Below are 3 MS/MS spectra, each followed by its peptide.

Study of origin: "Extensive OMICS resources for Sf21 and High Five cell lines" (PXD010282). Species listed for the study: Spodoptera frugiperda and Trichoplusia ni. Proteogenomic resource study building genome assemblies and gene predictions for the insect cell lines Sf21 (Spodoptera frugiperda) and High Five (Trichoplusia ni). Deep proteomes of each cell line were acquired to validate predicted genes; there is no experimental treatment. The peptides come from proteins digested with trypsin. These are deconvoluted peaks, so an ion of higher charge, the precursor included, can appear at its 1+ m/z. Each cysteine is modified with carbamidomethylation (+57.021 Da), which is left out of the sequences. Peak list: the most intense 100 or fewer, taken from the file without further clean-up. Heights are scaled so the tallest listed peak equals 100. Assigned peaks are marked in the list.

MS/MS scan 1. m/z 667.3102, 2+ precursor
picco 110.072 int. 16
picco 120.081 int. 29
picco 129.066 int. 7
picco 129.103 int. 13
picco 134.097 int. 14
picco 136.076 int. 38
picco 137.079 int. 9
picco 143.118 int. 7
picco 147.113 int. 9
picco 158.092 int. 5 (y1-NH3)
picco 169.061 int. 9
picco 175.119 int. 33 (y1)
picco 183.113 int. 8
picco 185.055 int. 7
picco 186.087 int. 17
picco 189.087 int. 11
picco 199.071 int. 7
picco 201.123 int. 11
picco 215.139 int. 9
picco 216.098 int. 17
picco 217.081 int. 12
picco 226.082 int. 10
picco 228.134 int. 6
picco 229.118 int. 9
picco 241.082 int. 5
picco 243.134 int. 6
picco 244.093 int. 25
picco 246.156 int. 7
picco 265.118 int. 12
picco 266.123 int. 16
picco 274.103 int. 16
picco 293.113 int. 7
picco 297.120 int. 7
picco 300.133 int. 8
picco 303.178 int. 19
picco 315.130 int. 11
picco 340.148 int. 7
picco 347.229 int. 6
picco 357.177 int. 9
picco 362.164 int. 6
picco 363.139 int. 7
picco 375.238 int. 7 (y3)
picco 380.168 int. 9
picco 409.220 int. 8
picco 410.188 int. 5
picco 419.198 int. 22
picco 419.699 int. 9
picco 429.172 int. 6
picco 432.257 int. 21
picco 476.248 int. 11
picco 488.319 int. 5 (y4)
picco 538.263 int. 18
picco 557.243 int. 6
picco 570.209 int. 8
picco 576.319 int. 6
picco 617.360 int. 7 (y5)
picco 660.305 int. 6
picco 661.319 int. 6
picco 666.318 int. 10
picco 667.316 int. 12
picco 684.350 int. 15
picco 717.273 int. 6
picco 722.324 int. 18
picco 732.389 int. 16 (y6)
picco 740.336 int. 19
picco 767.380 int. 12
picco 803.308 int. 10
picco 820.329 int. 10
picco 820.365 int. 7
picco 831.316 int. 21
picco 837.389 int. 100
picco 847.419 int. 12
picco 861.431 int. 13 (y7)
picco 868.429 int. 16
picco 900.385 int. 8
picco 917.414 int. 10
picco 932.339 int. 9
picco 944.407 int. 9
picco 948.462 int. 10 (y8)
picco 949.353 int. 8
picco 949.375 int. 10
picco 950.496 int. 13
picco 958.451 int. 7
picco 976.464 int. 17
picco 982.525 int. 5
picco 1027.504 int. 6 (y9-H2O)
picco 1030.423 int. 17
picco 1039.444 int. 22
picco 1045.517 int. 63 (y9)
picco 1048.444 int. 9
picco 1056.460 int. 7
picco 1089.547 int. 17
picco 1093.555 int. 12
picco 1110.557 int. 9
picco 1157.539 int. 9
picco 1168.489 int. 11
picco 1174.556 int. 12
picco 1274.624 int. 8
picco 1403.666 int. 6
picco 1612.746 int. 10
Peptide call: DNGPSEDELTVR selected as M+2 (prob. 0.90)
Mods: none
Matched intensity: 13%
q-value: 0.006

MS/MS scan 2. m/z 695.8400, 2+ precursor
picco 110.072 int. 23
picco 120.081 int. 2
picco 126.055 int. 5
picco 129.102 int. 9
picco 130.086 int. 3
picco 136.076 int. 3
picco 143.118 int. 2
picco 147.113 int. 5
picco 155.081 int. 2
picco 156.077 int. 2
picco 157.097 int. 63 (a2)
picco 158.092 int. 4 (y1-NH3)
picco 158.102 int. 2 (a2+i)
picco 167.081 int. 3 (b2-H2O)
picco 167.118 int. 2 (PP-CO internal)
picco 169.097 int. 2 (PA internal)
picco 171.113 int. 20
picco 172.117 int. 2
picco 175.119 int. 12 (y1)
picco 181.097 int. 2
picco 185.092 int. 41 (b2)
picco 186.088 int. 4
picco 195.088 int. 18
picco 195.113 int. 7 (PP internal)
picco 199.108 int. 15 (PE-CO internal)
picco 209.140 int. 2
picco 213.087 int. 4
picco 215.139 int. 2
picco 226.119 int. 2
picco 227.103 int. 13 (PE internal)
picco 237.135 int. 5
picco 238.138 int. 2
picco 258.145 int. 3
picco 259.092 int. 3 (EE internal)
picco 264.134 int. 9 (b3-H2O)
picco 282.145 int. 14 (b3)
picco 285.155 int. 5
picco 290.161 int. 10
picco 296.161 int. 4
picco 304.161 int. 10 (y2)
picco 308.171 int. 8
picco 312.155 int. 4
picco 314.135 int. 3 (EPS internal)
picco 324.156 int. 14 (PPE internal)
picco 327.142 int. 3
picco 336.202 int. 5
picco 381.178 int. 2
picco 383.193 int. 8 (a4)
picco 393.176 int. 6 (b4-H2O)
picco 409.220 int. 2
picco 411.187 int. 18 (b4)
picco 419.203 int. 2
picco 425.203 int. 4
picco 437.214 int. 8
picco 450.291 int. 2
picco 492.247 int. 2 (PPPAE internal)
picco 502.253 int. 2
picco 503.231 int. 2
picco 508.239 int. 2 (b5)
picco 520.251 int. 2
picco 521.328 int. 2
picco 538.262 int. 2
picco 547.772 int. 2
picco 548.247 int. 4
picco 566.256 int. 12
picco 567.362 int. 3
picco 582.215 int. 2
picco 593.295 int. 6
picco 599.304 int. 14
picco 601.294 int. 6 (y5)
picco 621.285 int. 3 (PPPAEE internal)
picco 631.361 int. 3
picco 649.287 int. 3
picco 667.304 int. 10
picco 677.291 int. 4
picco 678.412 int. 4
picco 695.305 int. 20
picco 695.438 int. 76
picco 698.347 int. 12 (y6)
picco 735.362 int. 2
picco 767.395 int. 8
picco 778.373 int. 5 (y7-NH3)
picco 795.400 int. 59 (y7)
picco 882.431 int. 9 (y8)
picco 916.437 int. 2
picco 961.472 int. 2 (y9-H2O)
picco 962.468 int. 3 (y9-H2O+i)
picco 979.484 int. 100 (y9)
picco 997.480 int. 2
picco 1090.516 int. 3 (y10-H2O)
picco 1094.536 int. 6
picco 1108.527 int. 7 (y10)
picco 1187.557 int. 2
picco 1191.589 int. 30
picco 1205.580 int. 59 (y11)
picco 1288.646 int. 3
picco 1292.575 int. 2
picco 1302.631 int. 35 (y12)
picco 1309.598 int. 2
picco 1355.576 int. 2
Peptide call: SPPEPSPPPAEER selected as M+1 (prob. 0.99)
Mods: none
Matched intensity: 57%
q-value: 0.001

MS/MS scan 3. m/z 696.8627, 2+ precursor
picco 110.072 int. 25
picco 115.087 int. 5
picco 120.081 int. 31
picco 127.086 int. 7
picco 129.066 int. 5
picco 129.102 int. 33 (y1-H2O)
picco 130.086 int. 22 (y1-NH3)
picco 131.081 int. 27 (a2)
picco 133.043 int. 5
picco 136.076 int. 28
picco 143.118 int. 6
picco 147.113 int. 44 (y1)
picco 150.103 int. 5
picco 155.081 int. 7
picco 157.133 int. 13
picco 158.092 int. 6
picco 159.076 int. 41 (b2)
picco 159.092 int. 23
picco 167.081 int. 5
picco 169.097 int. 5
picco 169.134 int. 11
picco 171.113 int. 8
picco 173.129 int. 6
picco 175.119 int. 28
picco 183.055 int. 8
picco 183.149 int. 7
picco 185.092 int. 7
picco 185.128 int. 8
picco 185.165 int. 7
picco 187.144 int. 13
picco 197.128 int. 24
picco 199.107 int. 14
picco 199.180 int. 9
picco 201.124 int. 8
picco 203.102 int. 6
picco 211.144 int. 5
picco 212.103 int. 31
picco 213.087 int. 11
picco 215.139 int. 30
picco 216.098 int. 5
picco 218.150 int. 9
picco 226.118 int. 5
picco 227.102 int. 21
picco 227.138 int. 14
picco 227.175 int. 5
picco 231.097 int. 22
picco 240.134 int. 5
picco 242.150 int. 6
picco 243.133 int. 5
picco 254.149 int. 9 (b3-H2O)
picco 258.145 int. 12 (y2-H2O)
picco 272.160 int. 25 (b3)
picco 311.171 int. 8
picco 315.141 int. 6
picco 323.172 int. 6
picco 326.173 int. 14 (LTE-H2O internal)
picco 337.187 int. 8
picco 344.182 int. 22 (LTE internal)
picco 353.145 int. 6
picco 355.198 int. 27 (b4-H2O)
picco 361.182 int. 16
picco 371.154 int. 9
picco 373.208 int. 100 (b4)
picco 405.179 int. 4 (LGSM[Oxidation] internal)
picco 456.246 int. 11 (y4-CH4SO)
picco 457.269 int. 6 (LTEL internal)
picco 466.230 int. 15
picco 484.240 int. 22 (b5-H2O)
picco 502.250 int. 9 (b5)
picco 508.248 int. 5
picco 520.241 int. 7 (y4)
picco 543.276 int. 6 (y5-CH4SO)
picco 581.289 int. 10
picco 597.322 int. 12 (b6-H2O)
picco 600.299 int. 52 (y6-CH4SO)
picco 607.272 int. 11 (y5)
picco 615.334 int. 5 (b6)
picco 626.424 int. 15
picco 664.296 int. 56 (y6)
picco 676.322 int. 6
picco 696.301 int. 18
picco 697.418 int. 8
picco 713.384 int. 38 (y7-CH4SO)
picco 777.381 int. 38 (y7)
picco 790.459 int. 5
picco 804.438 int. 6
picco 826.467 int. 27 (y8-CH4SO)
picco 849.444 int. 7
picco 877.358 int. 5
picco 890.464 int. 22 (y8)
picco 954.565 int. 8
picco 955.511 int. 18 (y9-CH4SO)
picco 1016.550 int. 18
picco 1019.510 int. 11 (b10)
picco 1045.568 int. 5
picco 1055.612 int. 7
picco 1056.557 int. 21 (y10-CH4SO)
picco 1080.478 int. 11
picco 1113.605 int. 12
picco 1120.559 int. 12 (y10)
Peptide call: SALTELLGSM[Oxidation]PEK selected as M+1 (prob. 0.99)
Mods: oxidation on M10
Matched intensity: 51%
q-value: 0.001